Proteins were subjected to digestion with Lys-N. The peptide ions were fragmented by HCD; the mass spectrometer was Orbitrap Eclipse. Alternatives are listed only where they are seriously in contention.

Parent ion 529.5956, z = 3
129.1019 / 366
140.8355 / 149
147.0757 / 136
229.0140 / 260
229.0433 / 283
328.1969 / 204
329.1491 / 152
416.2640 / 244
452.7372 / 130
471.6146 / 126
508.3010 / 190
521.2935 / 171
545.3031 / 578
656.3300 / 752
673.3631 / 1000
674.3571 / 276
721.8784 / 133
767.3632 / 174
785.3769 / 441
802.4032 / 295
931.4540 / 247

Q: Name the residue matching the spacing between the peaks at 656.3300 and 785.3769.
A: The interval measures 129.0469 and matches glutamate (E), residue mass 129.0426.

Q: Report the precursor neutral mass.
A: 1585.765 Da. Working: subtract the proton mass 1.00728 from the m/z, then multiply by 3.

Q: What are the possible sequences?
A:
- KAQAEQEEQERLQ - confident

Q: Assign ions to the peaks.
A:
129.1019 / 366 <unassigned>
140.8355 / 149 <unassigned>
147.0757 / 136 <y1>
229.0140 / 260 <unassigned>
229.0433 / 283 <unassigned>
328.1969 / 204 <b3>
329.1491 / 152 <unassigned>
416.2640 / 244 <y3>
452.7372 / 130 <unassigned>
471.6146 / 126 <unassigned>
508.3010 / 190 <unassigned>
521.2935 / 171 <unassigned>
545.3031 / 578 <y4>
656.3300 / 752 <b6>
673.3631 / 1000 <y5>
674.3571 / 276 <unassigned>
721.8784 / 133 <unassigned>
767.3632 / 174 <b7-H2O>
785.3769 / 441 <b7>
802.4032 / 295 <y6>
931.4540 / 247 <y7>